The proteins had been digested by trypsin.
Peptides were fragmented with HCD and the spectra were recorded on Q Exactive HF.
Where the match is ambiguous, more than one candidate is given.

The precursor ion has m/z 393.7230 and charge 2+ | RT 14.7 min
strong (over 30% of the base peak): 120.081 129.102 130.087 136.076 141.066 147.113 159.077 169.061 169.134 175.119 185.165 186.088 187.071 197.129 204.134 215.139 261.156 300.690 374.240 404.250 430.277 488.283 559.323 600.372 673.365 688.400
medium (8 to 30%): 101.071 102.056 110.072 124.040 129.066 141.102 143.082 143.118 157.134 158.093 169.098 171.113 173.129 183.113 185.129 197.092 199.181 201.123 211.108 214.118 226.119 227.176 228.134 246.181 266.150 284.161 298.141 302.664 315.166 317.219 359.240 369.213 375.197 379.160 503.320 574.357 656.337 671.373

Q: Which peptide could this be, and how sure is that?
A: GEPVSIGK
Est. probability: 0.99

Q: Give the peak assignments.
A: Imm-E = 102.056, y1-H2O = 129.102, y1-NH3 = 130.087, y1 = 147.113, a2 = 159.077, b2-H2O = 169.061, b2 = 187.071, y2 = 204.134, internal PVS-H2O = 266.150, internal PVS = 284.161, y6++ = 300.690, y3 = 317.219, y4 = 404.250, y5 = 503.320, y6 = 600.372